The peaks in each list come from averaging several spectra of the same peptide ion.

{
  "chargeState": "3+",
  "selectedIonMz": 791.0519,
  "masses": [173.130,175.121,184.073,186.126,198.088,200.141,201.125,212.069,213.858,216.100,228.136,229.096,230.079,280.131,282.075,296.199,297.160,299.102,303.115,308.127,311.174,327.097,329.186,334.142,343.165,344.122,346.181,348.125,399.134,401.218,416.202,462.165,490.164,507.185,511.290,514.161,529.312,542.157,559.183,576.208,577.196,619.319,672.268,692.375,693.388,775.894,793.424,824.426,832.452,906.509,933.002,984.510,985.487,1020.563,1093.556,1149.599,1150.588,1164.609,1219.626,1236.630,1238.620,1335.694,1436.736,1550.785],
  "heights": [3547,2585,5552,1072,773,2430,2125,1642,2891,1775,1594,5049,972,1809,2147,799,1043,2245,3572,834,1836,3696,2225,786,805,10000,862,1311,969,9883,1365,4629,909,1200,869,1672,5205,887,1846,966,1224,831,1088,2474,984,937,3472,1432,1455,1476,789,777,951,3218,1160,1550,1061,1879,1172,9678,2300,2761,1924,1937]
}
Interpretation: (cm)-GNDYSILNTVSENLTYKPER - 99%
Modifications: carboxymethylation on the N-terminus
Chemical formula: C102H159N27O38
Monoisotopic mass: 2370.1339 Da
Bonds covered: 14 of 19
Residues the ladder does not order: G1-N2, D3-I6, P18-E19
Ions assigned:
173.130: int. SI-CO
175.121: y1
198.088: int. NT-H2O
200.141: int. LN-CO
201.125: int. SI
212.069: b2-H2O
216.100: int. NT
228.136: int. LN
230.079: b2
311.174: int. LNT-H2O
327.097: b3-H2O
329.186: int. LNT
401.218: y3
490.164: b4-H2O
529.312: y4
577.196: b5-H2O
692.375: y5
693.388: y5 M+1
775.894: y13++
793.424: y6
832.452: y14++
906.509: y7
1020.563: y8
1149.599: y9
1150.588: y9 M+1
1236.630: y10
1335.694: y11
1436.736: y12
1550.785: y13

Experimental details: The biological material was derived from Escherichia coli. Fragment ions were generated by HCD.